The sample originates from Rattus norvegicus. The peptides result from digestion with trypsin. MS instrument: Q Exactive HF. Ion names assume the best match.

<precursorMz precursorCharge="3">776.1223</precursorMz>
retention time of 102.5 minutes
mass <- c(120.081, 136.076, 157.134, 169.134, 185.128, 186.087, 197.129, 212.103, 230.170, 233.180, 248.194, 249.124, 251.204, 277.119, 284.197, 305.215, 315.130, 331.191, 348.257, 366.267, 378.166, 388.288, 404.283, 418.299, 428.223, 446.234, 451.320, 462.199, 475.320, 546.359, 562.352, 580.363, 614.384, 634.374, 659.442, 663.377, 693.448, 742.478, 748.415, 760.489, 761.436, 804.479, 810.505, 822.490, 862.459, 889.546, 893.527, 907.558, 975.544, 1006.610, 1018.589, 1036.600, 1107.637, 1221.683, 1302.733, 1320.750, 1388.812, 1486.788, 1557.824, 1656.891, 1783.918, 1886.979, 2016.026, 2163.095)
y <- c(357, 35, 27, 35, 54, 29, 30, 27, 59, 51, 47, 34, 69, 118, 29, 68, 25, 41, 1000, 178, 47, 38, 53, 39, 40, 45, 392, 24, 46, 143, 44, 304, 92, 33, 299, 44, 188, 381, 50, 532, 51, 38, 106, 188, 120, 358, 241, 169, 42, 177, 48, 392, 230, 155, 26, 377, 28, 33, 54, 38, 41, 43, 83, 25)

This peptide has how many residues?
Residues: 16.

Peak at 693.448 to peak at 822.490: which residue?
With a residue mass of 129.043, glutamate (E) matches the gap of 129.042.

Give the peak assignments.
451.320 = y1, 580.363 = y2, 693.448 = y3, 822.490 = y4, 893.527 = y5, 1006.610 = y6, 404.283 = b1, 475.320 = b2, 546.359 = b3, 659.442 = b4, 760.489 = b5, 907.558 = b6, 1036.600 = b7, 1107.637 = b8, 1221.683 = b9, 1320.750 = b10, 562.352 = y2-H2O, 804.479 = y4-H2O, 742.478 = b5-H2O, 889.546 = b6-H2O, 1018.589 = b7-H2O, 1302.733 = b10-H2O, 157.134 = int AL-CO, 185.128 = int AL, 186.087 = int AN, 249.124 = int TF, 277.119 = int FE, 284.197 = int VLA, 315.130 = int EAN, 378.166 = int TFE, 462.199 = int FEAN, 120.081 = immonium F, 305.215 = cleaved tag

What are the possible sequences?
[TMTpro]-VAALTFEANVLAELEK[TMTpro]
Reliability: 0.99